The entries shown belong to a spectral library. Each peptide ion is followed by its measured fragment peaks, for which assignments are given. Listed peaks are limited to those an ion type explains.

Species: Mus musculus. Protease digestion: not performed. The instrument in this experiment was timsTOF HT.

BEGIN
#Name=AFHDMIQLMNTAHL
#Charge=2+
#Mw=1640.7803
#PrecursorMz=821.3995
Ion m/z | rel. int. | annotation
----- | ----- | -----
253.0907 | 14 | internal HD
269.1588 | 41 | y2
356.1700 | 24 | b3
471.2003 | 42 | b4
555.2867 | 15 | y5
602.2359 | 72 | b5
686.3304 | 33 | y6
712.3445 | 100 | y12 2+
715.3291 | 68 | b6
755.8500 | 38 | b13 2+
785.8806 | 12 | y13 2+
799.4152 | 50 | y7
812.8863 | 38 | prec-NH3 2+
843.3786 | 16 | b7
927.4702 | 35 | y8
1040.5535 | 10 | y9
1041.5582 | 12 | y9 M+1
1171.5996 | 11 | y10
1286.6237 | 14 | y11
END
Conf.: 99%

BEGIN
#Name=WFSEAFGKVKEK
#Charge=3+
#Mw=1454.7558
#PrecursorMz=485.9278
Ion m/z | rel. int. | annotation
----- | ----- | -----
306.1620 | 19 | a2
364.1524 | 18 | internal FSE
404.2478 | 25 | y3
480.2535 | 83 | prec-NH3 3+
518.2934 | 17 | y9 2+
561.8107 | 57 | y10 2+
635.3461 | 68 | y11 2+
688.4366 | 100 | y6
835.5002 | 41 | y7
END
Conf.: 99%